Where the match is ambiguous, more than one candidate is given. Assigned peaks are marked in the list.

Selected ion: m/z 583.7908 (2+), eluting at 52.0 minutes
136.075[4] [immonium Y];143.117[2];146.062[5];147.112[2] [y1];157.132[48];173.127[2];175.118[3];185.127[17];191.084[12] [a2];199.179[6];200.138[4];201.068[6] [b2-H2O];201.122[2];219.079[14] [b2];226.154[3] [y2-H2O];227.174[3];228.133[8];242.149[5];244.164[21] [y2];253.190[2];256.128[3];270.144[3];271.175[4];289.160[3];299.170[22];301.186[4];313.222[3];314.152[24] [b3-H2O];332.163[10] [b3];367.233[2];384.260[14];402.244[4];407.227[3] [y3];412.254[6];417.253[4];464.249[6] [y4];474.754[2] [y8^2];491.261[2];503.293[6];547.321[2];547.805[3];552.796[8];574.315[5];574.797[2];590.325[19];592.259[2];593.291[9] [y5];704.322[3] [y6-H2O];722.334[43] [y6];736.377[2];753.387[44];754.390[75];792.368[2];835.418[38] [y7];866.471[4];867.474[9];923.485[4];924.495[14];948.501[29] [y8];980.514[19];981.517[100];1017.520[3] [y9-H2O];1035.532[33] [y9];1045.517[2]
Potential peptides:
#1 MSLIEEGYPK 99%
Modified residues: none
Elemental formula: C52H83N11O17S
Error: -1.6 ppm
Share of listed intensity explained: 35%
Backbone bonds with an ion: 9 of 9
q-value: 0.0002
Observed mass: 1165.567 Da
Stretches of unproven order: none

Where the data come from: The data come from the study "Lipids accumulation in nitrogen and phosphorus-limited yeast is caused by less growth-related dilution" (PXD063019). The study's record names Yarrowia lipolytica and Rhodotorula toruloides. Sample details: strain: IFO0880; material: cells; method: label-free data-dependent acquisition, Orbitrap Fusion Lumos. The peptides come from proteins digested with trypsin. The experiment used HCD for fragmentation.